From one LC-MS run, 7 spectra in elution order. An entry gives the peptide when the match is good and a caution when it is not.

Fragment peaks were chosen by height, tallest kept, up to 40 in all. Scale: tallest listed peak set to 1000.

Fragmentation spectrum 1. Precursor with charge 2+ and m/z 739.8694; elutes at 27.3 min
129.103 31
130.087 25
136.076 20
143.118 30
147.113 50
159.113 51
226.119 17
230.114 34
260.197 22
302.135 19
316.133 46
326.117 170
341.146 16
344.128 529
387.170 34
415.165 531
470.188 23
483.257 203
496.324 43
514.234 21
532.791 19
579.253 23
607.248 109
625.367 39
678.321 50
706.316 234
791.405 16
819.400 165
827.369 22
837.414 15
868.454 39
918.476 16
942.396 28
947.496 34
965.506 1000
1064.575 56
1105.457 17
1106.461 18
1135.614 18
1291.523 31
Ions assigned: y(1) = 147.113, y(2) = 260.197, y(4) = 496.324, y(5) = 625.367, y(7) = 868.454, y(8) = 965.506, y(8)^2 = 483.257, y(9) = 1064.575, y(9)^2 = 532.791, y(10) = 1135.614, b(3) = 344.128, b(4) = 415.165, b(5) = 514.234, y(1)-H2O = 129.103, y(1)-NH3 = 130.087, y(8)-H2O = 947.496, b(3)-H2O = 326.117, a(3) = 316.133, a(4) = 387.170, int(PQ) = 226.119, int(PQD) = 341.146, int(PQDE) = 470.188, int(PQDEH) = 607.248, int(PQDEHV) = 706.316
Top hit: C(pyrocam)SLAVPQDEHVIK (moderate, 70%)

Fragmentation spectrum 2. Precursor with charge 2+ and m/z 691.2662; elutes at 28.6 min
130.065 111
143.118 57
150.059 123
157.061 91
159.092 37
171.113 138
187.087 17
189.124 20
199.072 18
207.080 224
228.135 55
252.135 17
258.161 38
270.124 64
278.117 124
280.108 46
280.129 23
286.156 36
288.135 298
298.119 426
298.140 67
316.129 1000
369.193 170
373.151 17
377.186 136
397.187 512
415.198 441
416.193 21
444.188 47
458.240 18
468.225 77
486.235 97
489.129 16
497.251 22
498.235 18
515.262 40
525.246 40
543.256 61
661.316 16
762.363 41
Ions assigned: y(5) = 661.316, y(6) = 762.363, b(4) = 489.129
Top hit: C(pyrocam)TEDMTEDELR (very weak, 35%)

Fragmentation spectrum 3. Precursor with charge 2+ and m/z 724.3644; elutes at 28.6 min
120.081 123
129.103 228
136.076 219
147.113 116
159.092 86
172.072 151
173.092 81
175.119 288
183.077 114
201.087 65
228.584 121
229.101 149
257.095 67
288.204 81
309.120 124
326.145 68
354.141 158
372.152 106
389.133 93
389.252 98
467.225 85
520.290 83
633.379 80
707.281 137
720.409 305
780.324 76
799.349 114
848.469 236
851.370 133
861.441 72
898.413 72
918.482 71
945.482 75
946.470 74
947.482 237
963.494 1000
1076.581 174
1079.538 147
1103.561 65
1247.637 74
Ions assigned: y(1) = 175.119, y(2) = 288.204, y(3) = 389.252, y(4) = 520.290, y(5) = 633.379, y(6) = 720.409, y(7) = 848.469, y(8) = 963.494, y(9) = 1076.581, y(11) = 1247.637, b(2) = 201.087, b(4) = 372.152, y(8)-H2O = 945.482, y(8)-NH3 = 946.470, b(2)-H2O = 183.077, b(4)-H2O = 354.141, b(5)-H2O = 467.225, a(2) = 173.092, int(GN) = 172.072
Top hit: EAGNIN(deam)QSLMTLR (very strong, 99%)
Molecular formula: C59H102N18O22S
Cleavages seen: 10 of 12

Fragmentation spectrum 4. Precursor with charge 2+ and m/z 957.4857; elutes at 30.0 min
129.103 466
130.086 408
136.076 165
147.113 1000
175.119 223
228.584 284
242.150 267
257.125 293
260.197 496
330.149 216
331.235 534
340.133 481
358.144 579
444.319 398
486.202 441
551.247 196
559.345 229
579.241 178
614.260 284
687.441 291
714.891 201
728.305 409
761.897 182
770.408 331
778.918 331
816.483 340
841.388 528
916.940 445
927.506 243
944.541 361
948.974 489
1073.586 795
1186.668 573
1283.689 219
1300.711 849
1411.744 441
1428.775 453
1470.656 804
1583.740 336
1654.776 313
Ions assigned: y(1) = 147.113, y(2) = 260.197, y(3) = 331.235, y(4) = 444.319, y(5) = 559.345, y(6) = 687.441, y(7) = 816.483, y(8) = 944.541, y(9) = 1073.586, y(10) = 1186.668, y(11) = 1300.711, y(12) = 1428.775, y(12)^2 = 714.891, y(13)^2 = 778.918, b(3) = 358.144, b(4) = 486.202, b(5) = 614.260, b(6) = 728.305, b(7) = 841.388, b(12) = 1470.656, b(13) = 1583.740, b(14) = 1654.776, y(1)-H2O = 129.103, y(1)-NH3 = 130.086, y(11)-NH3 = 1283.689, y(12)-NH3 = 1411.744, y(13)-NH3^2 = 770.408, b(3)-H2O = 340.133, a(3) = 330.149, parent-NH3^2 = 948.974, int(IQ) = 242.150, int(QQ) = 257.125
Top hit: C(pyrocam)TIQQNLEQEKDIAIK (moderate, 70%)

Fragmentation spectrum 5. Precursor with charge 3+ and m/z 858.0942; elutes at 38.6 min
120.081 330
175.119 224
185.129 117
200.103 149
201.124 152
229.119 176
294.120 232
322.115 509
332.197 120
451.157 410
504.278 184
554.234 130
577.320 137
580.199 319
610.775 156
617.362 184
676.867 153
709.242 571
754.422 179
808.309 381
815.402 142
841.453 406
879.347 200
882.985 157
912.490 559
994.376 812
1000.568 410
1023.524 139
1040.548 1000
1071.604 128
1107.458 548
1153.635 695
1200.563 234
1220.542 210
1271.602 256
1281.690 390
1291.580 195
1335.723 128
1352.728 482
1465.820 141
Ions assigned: y(1) = 175.119, y(4) = 504.278, y(5) = 617.362, y(6) = 754.422, y(7) = 841.453, y(8) = 912.490, y(9) = 1040.548, y(10) = 1153.635, y(10)^2 = 577.320, y(11) = 1281.690, y(12) = 1352.728, y(12)^2 = 676.867, y(13) = 1465.820, y(16)^2 = 882.985, b(3) = 322.115, b(4) = 451.157, b(5) = 580.199, b(6) = 709.242, b(7) = 808.309, b(8) = 879.347, b(9) = 994.376, b(10) = 1107.458, b(10)^2 = 554.234, b(11) = 1220.542, b(11)^2 = 610.775, b(12) = 1291.580, y(9)-NH3 = 1023.524, a(3) = 294.120, int(LA) = 185.129, int(AQ) = 200.103, int(TV) = 201.124, int(EV) = 229.119
Top hit: SN(-nh3)HEEEVADLLAQIQASHITVER (moderate, 70%)

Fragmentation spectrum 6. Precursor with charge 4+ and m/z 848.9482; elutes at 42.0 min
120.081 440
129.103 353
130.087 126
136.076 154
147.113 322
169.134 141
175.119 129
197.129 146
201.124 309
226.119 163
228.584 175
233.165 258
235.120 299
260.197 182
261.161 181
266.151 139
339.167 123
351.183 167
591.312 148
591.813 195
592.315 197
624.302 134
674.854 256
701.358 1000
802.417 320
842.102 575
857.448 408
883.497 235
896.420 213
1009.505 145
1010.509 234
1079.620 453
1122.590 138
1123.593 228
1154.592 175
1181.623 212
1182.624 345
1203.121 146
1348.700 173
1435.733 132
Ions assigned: y(1) = 175.119, y(6) = 701.358, y(6)^2 = 351.183, y(8) = 857.448, b(8) = 883.497, b(10) = 1079.620, immonium F = 120.081
Top hit: IPLPLDSFPVPVSTPEGLGTSSNNLGVPATEQR via the M+3 peak (weak, 60%)

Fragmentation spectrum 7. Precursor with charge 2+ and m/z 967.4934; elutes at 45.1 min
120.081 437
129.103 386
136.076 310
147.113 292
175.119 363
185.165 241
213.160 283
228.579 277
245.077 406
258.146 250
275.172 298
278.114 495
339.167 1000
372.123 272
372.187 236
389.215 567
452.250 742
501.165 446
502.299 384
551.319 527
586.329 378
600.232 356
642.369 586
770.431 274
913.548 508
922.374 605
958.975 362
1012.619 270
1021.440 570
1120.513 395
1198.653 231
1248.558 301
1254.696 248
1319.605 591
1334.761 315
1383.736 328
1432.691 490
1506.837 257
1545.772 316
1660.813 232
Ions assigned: y(1) = 147.113, y(2) = 275.172, y(3) = 389.215, y(4) = 502.299, y(8) = 913.548, y(9) = 1012.619, y(12) = 1334.761, b(3) = 372.123, b(4) = 501.165, b(5) = 600.232, b(8) = 922.374, b(9) = 1021.440, b(10) = 1120.513, b(11) = 1248.558, b(12) = 1319.605, b(13) = 1432.691, b(14) = 1545.772, y(1)-H2O = 129.103, y(2)-NH3 = 258.146, y(3)-NH3 = 372.187, parent-NH3^2 = 958.975, int(DE) = 245.077
Top hit: C(pyrocam)LDEVANHVVQALLNQK (moderate, 70%)

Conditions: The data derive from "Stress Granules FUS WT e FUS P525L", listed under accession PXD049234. The sample derives from Homo sapiens. Recorded for this sample: material: stress granule immunoprecipitate; genotype: FUS wild type; treatment: anti-GFP pull-down (GFP-G3BP1); stress: sodium arsenite 0.5 mM. Enzyme used for proteolysis: trypsin. Note that the data were acquired on Orbitrap Exploris 480 with HCD fragmentation.